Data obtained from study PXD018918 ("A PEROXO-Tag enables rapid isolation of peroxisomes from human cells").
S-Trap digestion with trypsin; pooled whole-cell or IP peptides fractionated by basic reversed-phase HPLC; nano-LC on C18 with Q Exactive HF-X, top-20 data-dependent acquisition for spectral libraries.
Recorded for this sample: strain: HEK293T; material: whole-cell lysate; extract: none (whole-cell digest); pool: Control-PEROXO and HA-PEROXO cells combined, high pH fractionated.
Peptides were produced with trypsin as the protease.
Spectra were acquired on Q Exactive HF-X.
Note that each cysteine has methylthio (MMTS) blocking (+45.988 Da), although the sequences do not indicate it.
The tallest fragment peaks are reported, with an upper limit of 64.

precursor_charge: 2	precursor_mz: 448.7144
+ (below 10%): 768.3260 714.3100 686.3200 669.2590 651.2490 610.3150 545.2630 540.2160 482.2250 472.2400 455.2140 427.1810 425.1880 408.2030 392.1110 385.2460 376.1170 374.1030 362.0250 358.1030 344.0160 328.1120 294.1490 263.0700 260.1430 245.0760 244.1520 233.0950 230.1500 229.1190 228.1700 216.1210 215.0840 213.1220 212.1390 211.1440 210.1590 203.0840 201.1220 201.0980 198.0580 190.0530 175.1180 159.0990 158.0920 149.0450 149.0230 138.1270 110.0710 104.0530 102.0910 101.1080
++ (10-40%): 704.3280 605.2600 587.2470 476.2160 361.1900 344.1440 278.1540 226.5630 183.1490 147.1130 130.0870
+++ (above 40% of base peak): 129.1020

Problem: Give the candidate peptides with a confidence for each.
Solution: KVEDM[+15.9949]MK (prob. 0.85); alternatively KVEDMM[+15.9949]K (prob. 0.10)
The fragments leave the site open.

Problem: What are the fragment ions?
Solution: 101.1080 [a1], 104.0530 [M immonium], 129.1020 [y1-H2O], 130.0870 [y1-NH3], 147.1130 [y1], 210.1590 [b2-H2O], 211.1440 [b2-NH3], 228.1700 [b2], 260.1430 [y2-H2O], 278.1540 [y2], 344.1440 [int. VED], 361.1900 [y3-CH4SO], 374.1030 [int. EDM[+15.9949]-H2O], 392.1110 [int. EDM[+15.9949]], 425.1880 [y3], 455.2140 [b4-NH3], 472.2400 [b4], 476.2160 [y4-CH4SO], 540.2160 [y4], 605.2600 [y5-CH4SO], 651.2490 [y5-H2O], 669.2590 [y5], 686.3200 [b6-CH4SO], 704.3280 [y6-CH4SO], 768.3260 [y6]

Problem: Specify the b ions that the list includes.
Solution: b2 and b4.

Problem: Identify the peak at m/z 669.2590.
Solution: m/z 669.2590: y5, the last 5 residues (EDMMK), charge 1+.

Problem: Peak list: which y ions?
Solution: y1, y2, y3, y4, y5 and y6.

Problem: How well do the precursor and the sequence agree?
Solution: Theoretical m/z = 448.7144, thus error = -0.1 ppm.